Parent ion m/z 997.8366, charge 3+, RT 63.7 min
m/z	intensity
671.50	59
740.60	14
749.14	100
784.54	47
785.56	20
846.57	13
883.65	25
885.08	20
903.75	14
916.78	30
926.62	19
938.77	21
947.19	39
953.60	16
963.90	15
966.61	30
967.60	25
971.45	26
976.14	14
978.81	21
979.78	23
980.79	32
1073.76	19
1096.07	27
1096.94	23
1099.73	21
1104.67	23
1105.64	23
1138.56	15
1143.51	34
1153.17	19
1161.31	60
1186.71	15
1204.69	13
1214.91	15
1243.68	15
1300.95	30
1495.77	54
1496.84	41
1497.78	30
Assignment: DIQTYHTFTGTTEPVNSSEVIPAVTGVK
Estimated confidence: high, 90%
Modified residues: none
Share of listed intensity explained: 47%
Bonds covered: 7 of 27
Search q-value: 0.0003
From protein: RND family efflux transporter, MFP subunit (SAMN02745229_03661, A0A1M6E4U2)
Location: 51-78
Species: Butyrivibrio fibrisolvens
Measured neutral mass: 2990.488 Da
Order not fixed by the main ion series: D1-E13, P14-V15, S18-E19, P22-K28
Peak annotations: 671.50: y7 | 749.14: y15++ | 784.54: y8 | 785.56: y8 13C | 846.57: b15++ | 883.65: y9 | 903.75: b16++ | 947.19: b17++ | 1099.73: y11 | 1104.67: b20++ | 1161.31: b21++ | 1186.71: y12 | 1300.95: y13 | 1495.77: b13

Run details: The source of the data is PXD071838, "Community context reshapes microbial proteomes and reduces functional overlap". Proteolysis was carried out with trypsin. Fragmentation type: CID. Fragment m/z values are accurate only to about 0.5.